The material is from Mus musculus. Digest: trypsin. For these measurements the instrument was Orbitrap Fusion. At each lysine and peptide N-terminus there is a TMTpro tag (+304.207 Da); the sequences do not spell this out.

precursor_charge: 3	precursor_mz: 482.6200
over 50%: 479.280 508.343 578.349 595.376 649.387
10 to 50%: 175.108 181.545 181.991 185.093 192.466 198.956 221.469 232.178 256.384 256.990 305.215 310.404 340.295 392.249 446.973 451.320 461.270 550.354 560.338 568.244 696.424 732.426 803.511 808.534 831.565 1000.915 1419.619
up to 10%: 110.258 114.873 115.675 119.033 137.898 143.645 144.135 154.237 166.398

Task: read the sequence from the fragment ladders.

For the precursor at m/z 482.6200 in charge state 3+, the neutral mass is 1444.838 Da.

Here is the y series, read from the C-terminus and starting from water plus a proton (19.018):
y1 451.320: +432.302 = K(+304.21)
y2 508.343: +57.023 = G
y3 595.376: +87.033 = S
y4 696.424: +101.048 = T
Going from the last y ion to the whole peptide (MH+): 749.42 = a gap of unknown composition

Reading the b ions from the N-terminus, with a proton (1.007) as the start:
b1 392.249: +391.242 = S with the terminal +304.21
b2 479.280: +87.031 = S
b3 578.349: +99.069 = V
b4 649.387: +71.038 = A

The complement of y 696.424 lies 101.04 from b 649.387: T

The peptide matched here is SSVATTSGK; its mass is calculated as 1444.838 Da.

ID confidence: 0.99
Marked peaks: {"305.22": "cleaved tag", "392.25": "b1", "451.32": "y1", "461.27": "b2-H2O", "479.28": "b2", "508.34": "y2", "550.35": "a3", "560.34": "b3-H2O", "578.35": "b3", "595.38": "y3", "649.39": "b4", "696.42": "y4", "732.43": "b5-H2O"}